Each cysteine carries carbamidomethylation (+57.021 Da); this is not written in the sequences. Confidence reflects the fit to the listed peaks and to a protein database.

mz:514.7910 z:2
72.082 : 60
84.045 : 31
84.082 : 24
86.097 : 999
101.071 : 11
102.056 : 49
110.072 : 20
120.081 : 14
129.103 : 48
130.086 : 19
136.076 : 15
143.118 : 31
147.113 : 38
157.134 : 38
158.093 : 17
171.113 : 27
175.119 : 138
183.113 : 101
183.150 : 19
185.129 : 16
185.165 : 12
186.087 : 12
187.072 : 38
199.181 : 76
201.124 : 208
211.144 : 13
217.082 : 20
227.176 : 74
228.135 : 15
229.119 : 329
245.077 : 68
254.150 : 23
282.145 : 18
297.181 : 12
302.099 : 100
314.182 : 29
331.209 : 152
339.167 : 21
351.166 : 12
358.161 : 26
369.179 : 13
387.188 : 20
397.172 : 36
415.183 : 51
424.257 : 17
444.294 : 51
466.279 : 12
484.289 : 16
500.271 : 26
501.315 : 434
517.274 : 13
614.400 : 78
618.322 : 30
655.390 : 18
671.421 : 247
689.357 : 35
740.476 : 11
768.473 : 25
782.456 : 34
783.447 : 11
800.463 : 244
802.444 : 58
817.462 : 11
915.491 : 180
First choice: LDEGIGIGVR
ID confidence: 99%
Mods: none; Error: +1.2 ppm; Intensity explained: 80%; Bonds covered: 8 of 9; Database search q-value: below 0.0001; From protein: Amino acid ABC transporter substrate-binding protein, PAAT family (Pden_3705, A1B8C8); Neutral mass: 1027.567 Da
Interpreted peaks: 72.082 -> immonium V | 84.045 -> immonium E-18 | 86.097 -> immonium L/I | 102.056 -> immonium E | 143.118 -> internal GI-28 | 158.093 -> y1-17 | 171.113 -> internal GI | 175.119 -> y1 | 187.072 -> internal EG | 201.124 -> a2 | 217.082 -> internal DE-28 | 228.135 -> internal GIG | 229.119 -> b2 | 245.077 -> internal DE | 302.099 -> internal DEG | 314.182 -> y3-17 | 331.209 -> y3 | 358.161 -> b3 | 387.188 -> a4 | 397.172 -> b4-18 | 415.183 -> b4 | 444.294 -> y4 | 484.289 -> y5-17 | 501.315 -> y5 | 614.400 -> y6 | 671.421 -> y7 | 782.456 -> y8-18 | 800.463 -> y8 | 915.491 -> y9

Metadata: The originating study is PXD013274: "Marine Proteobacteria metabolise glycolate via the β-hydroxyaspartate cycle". The sample material stems from Paracoccus denitrificans PD1222. Recorded for this sample: strain: PD1222; material: cells; time: mid-exponential phase; extract: SDS lysate, tryptic peptides (SP3). Proteins were subjected to digestion with trypsin. Instrument: Q Exactive.